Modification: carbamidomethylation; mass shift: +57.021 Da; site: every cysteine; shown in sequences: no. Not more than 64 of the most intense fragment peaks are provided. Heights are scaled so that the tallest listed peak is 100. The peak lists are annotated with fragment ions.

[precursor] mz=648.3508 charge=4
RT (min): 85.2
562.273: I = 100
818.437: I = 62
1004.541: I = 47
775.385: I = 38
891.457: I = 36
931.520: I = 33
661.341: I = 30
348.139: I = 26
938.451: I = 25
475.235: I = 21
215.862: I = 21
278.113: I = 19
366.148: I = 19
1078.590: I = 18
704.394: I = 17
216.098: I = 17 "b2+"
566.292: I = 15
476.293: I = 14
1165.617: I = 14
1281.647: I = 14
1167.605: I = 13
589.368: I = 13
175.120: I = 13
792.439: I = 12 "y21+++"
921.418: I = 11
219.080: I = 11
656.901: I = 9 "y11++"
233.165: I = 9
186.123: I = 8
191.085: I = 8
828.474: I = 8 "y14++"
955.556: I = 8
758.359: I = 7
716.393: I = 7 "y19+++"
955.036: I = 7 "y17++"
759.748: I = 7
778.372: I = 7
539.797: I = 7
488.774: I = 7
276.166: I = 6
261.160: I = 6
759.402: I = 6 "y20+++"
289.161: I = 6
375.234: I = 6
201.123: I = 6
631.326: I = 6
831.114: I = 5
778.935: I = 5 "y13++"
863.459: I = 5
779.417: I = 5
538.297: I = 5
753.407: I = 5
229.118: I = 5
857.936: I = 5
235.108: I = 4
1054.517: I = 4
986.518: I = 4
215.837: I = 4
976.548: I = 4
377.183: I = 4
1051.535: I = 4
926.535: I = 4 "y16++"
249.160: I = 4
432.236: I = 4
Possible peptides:
#1 TNVETHGPVVEDNRLVELISLQK (90%)
Modified residues: none
Elemental formula: C112H188N32O38
Matched intensity: 9%
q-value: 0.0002
From protein: von Willebrand factor A domain-containing protein 5A (VWA5A, F1N0E6)
Organism: Bos taurus
Order taken from the database: T1-N2, T5-H6, P8-V9, E11-D12, N13-K23

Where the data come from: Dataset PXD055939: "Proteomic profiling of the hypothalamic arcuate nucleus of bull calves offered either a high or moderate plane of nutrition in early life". The biological source of the sample is Bos taurus. Recorded for this sample: material: hypothalamic arcuate nucleus. Peptides were produced with trypsin as the protease. MS/MS on Q Exactive HF, fragmentation by HCD.